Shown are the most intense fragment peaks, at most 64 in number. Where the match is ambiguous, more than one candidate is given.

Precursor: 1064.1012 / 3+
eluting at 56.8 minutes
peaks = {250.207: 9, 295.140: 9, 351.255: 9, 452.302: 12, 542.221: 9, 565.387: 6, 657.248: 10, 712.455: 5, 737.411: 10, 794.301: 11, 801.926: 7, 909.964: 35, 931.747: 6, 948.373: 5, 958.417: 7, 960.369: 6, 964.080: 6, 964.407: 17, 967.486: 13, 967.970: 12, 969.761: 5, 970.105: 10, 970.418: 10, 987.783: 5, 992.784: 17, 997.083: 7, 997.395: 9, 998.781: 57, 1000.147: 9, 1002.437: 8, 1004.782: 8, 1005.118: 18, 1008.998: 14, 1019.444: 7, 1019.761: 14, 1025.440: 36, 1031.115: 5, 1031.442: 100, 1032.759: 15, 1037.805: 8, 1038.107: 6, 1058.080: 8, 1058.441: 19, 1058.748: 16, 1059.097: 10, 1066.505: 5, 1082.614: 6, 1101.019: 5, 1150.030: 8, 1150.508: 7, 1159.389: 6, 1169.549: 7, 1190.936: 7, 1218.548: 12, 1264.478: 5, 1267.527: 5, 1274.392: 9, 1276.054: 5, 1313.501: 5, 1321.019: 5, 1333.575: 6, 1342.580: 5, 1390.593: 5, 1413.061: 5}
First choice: SPQNDDHS[Phospho]DT[Phospho]DSEENR[Label:13C(6)]DNQQFLTTVK[Label:2H(4)] (98%)
PTMs: phosphorylation on S8, phosphorylation on T10, a heavy SILAC label on R16 and a SILAC label on K26
Molecular formula: C115[13C]6H184[2H]4N38O59P2
Monoisotopic mass: 3189.2806 Da
Mass error: +0.4 ppm
Explained intensity: 44%
Backbone bonds with an ion: 13 of 25
Protein's organism: Homo sapiens
Annotated peaks:
- 1031.442: parent-H3PO4^3
- 909.964: y15^2
- 1008.998: y17-H3PO4^2
- 967.486: y16^2
- 452.302: y4
- 1218.548: y20-H3PO4^2
- 794.301: b7
- 737.411: y12^2
- 657.248: b6
- 295.140: b3-H2O
- 351.255: y3
- 1274.392: b11-H3PO4
- 250.207: y2
- 542.221: b5
- 1190.936: b20-H3PO4^2
- 801.926: y13^2
- 1082.614: y9
- 1333.575: y22-H3PO4^2
- 565.387: y5
- 1276.054: y21-H3PO4^2
- 1066.505: y18-H3PO4^2
- 1264.478: b21-H3PO4^2
- 1390.593: y23-H3PO4^2
- 712.455: y6
- 1321.019: b22-H3PO4^2
- 1267.527: y20^2

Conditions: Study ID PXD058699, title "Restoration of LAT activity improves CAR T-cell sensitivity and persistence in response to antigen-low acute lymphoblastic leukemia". The sample derives from Homo sapiens. The sample: strain: Jurkat (CD22BBz CAR clone) co-incubated with NALM6; material: cells; time: 15 min co-incubation; extract: phosphopeptides (TiO2 and Fe-NTA enrichment); fraction: high pH fraction 5. Protein cleavage by trypsin. Note that the data were acquired on Q Exactive HF-X with HCD fragmentation.